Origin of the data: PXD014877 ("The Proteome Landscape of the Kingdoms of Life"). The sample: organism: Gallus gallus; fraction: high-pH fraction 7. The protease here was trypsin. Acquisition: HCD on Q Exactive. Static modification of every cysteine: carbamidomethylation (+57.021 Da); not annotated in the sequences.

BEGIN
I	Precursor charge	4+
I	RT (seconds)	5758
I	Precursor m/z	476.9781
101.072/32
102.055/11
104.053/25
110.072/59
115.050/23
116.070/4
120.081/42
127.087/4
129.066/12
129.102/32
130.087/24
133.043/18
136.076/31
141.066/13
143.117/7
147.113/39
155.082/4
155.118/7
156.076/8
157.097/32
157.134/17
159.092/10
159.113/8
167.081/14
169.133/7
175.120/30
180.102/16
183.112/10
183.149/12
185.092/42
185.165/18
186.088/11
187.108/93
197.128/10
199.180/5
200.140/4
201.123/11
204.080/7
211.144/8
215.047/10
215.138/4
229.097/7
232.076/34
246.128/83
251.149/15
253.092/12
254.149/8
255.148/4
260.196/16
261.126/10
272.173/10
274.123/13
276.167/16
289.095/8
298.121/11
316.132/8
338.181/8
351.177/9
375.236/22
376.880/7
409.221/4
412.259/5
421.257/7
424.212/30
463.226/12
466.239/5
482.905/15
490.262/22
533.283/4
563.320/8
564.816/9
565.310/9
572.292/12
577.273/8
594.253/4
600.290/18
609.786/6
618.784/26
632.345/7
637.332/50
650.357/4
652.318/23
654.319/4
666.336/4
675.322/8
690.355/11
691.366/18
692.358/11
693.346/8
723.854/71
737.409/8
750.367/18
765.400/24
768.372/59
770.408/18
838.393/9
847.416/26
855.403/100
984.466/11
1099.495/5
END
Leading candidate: GGACIPLHDHPGMNGMLK
Probability correct: 99%
Modified residues: only the fixed ones
Formula: C80H129N25O23S3
Precursor mass error: -1.2 ppm
Bond coverage: 12 of 17
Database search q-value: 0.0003
Precursor neutral mass: 1903.883 Da
Order not fixed by the main ion series: C4-I5, M13-M16
Fragment ions:
104.053 → immonium M
110.072 → immonium H
115.050 → b(2)+
129.102 → y(1)-H2O+
130.087 → y(1)-NH3+
133.043 → immonium C(cam)
147.113 → y(1)+
186.088 → b(3)+
260.196 → y(2)+
289.095 → GAC internal
424.212 → y(8)++
482.905 → y(13)+++
600.290 → PLHDH internal
609.786 → y(11)-H2O++
618.784 → y(11)++
675.322 → y(12)++
693.346 → y(6)+
723.854 → y(13)++
750.367 → y(7)+
847.416 → y(8)+
984.466 → y(9)+
1099.495 → y(10)+